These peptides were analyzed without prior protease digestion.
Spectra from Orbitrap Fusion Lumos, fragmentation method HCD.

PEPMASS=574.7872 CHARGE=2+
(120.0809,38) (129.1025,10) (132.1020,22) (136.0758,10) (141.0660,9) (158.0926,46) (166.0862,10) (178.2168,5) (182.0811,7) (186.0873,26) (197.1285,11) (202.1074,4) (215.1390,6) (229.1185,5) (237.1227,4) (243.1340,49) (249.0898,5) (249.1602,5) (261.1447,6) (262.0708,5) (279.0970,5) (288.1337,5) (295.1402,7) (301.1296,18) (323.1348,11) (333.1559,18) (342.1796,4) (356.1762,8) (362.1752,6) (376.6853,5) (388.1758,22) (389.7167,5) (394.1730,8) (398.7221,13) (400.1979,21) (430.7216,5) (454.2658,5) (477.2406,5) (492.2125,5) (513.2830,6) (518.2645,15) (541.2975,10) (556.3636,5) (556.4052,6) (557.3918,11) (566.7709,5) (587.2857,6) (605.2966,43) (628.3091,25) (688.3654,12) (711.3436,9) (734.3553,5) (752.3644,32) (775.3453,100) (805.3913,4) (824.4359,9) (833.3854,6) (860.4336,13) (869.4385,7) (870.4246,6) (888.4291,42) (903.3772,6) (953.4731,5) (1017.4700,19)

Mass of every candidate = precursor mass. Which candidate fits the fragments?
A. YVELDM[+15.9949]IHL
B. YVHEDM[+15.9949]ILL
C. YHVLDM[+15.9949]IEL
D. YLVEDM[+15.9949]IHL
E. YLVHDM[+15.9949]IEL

Best fit: C

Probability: 99%
Marked peaks: {"y1": 132.1020, "imm Y": 136.0758, "y2-H2O": 243.1340, "y2": 261.1447, "b2": 301.1296, "b6++": 388.1758, "b3": 400.1979, "b4": 513.2830, "b5": 628.3091, "b6-CH4SO": 711.3436, "b6": 775.3453, "b7-CH4SO": 824.4359, "a7": 860.4336, "b7-H2O": 870.4246, "b7": 888.4291, "b8-CH4SO": 953.4731, "b8": 1017.4700}